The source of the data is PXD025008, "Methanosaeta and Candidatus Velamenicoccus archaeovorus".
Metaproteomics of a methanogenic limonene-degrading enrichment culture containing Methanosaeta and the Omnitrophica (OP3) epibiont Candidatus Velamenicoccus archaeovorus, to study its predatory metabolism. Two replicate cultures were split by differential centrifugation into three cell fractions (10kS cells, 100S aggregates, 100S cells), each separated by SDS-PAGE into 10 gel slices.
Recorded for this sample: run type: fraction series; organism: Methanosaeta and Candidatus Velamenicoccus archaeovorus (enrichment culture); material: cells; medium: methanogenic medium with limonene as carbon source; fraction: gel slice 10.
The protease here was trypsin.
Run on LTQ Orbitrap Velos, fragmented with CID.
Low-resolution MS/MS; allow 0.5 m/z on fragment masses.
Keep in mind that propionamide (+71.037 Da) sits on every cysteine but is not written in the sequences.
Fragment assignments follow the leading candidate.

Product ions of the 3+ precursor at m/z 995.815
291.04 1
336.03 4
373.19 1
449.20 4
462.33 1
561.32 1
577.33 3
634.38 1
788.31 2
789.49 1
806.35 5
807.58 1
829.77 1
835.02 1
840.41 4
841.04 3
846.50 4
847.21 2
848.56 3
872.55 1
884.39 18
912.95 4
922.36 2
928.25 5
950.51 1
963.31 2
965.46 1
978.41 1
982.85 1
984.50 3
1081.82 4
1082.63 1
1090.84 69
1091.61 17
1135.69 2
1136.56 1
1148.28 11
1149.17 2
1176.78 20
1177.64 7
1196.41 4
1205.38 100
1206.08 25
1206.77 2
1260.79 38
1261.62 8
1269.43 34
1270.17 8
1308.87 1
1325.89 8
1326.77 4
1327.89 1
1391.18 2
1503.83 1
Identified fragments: 336.03 [b3], 449.20 [b4], 788.31 [b8-H2O], 789.49 [b8-H2O M+1], 806.35 [b8], 846.50 [y26 3+], 848.56 [y16 2+], 884.39 [y27 3+ or y17 2+], 912.95 [y18 2+], 963.31 [y19 2+], 1090.84 [y22 2+], 1148.28 [y23 2+], 1176.78 [y24 2+], 1205.38 [y25 2+ or b25 2+], 1269.43 [y26 2+], 1325.89 [y27 2+]
Assignment: GFMIQGGDPTGTGAGGVSIFGKPFEDEVSK (99%)
Elemental formula: C132H201N33O44S | Theoretical neutral mass: 2984.4226 Da | Share of listed intensity explained: 64% | Observed mass: 2984.423 Da